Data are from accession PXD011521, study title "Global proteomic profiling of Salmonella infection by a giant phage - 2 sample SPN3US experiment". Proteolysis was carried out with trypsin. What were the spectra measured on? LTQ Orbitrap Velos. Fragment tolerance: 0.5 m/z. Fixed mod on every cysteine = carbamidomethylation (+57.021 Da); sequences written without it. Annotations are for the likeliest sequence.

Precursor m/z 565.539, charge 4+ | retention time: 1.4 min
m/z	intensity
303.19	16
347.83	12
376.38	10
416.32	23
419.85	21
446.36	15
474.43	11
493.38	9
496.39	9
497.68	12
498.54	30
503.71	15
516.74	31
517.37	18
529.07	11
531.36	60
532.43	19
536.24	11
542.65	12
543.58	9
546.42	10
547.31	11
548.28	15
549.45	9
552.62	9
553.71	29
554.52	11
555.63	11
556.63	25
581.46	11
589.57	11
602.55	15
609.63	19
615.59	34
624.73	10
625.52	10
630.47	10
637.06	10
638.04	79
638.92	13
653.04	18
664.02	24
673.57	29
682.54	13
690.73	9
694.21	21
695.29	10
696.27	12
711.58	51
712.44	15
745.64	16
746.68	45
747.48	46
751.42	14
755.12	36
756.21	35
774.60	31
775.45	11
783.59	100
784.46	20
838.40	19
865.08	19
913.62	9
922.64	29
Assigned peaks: [(303.19, "y2 +QR"), (416.32, "y3 +I"), (531.36, "y4 +D"), (694.21, "y5 +Y"), (751.42, "y6 +G"), (838.40, "y7 +S"), (664.02, "y11++"), (581.46, "b10++"), (638.04, "b11++ +L"), (711.58, "b12++ +F"), (755.12, "b13++ +S"), (783.59, "b14++ +G"), (865.08, "b15++ +Y"), (922.64, "b16++ +D"), (774.60, "b14-H2O++"), (615.59, "b16+++ or y15+++"), (532.43, "y4 M+1"), (695.29, "y5 M+1")]
Peptide candidates: {"LGMLHHFPDLLFSGYDIQR": 0.99}
PTMs: none | Matched intensity: 44% | Backbone bonds with an ion: 9 of 18 | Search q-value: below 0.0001